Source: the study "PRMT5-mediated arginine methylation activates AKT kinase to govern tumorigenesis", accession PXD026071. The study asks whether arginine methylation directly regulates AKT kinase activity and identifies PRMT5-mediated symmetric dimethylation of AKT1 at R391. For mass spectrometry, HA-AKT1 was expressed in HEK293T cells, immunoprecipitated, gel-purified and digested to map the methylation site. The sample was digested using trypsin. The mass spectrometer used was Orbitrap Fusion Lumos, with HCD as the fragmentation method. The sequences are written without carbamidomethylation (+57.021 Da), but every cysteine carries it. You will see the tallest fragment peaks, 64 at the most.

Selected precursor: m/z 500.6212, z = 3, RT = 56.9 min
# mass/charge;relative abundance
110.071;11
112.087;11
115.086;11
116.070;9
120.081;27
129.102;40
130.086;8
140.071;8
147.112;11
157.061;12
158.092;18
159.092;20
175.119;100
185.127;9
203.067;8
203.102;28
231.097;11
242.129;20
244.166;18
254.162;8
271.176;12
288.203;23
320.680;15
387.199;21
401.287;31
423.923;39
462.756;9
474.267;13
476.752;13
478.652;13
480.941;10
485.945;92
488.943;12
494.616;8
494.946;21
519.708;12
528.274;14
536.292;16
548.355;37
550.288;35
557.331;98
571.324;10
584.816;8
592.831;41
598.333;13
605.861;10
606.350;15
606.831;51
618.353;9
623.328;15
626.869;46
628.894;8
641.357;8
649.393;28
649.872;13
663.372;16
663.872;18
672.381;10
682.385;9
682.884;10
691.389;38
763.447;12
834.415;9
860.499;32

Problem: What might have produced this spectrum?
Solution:
1. TERPRPNTFIIR (confidence 99%)

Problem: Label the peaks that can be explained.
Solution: 112.087 [imm(R-NH3)], 120.081 [imm(F)], 158.092 [y1-NH3], 175.119 [y1], 203.102 [a2], 231.097 [b2], 254.162 [internal RP], 271.176 [y2-NH3], 288.203 [y2], 320.680 [b5++], 387.199 [b3], 401.287 [y3], 423.923 [y10+++], 476.752 [b8++], 494.616 [parent-H2O+++], 494.946 [parent-NH3+++], 548.355 [y4], 550.288 [b9++], 557.331 [y9++], 606.831 [b10++], 623.328 [b5-NH3], 626.869 [y10-NH3++], 663.372 [b11++], 663.872 [b11++ isotope], 691.389 [y11-NH3++], 763.447 [y6], 834.415 [b7-NH3], 860.499 [y7]